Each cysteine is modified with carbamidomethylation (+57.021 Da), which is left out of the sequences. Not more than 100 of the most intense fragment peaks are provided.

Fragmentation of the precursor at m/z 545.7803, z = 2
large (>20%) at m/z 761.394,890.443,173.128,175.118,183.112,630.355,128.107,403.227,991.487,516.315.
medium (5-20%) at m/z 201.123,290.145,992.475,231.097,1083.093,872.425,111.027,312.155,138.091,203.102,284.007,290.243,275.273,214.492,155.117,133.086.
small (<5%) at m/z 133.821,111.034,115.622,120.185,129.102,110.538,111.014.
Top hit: VTEMNLIDR [very strong]
Molecular formula: C45H79N13O16S; Calculated mass: 1089.5488 Da; Mass error: -2.6 ppm; Bond coverage: 8 of 8; Protein: MOB kinase activator 3B (MOB3B, Q86TA1); Location: 193-201; Taxon: Homo sapiens; Measured neutral mass: 1089.546 Da; Stretches of unproven order: none
Fragment assignments: 173.128 = a2, 175.118 = y1, 183.112 = b2-H2O, 201.123 = b2, 203.102 = internal TE-CO, 231.097 = internal TE, 290.145 = y2, 312.155 = b3-H2O, 403.227 = y3, 516.315 = y4, 630.355 = y5, 761.394 = y6, 872.425 = y7-H2O, 890.443 = y7, 991.487 = y8

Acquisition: The biological source of the sample is Homo sapiens. Fragmentation used: HCD.